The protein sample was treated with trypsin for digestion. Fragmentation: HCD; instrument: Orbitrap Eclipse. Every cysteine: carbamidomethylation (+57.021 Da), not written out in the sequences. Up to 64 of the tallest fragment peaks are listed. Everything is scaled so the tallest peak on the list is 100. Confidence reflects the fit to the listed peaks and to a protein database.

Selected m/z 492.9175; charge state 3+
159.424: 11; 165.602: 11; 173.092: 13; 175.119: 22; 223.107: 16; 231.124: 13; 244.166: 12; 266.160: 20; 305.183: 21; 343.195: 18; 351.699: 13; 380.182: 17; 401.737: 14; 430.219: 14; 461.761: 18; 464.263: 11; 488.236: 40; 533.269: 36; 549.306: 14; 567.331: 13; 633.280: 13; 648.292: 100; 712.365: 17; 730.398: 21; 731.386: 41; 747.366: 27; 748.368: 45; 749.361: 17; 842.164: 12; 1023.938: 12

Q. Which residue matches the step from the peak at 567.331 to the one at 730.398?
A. The spacing of 163.067 matches tyrosine (Y), whose residue mass is 163.063.

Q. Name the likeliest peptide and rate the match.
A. KHTLSYVDNNTGK (0.99)

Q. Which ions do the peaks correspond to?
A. b2 = 266.16 | y3 = 305.18 | y5 = 533.27 | b5-H2O = 549.31 | b5 = 567.33 | y6 = 648.29 | b6-H2O = 712.37 | b6 = 730.40 | y7 = 747.37

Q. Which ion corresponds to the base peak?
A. m/z 648.292, ion y6, the last 6 residues (DNNTGK), charge 1+.

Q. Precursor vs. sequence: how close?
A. Using the theoretical m/z of 492.9196, one obtains an error of -4.2 ppm.

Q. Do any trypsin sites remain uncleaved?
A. Yes, 1: after K1.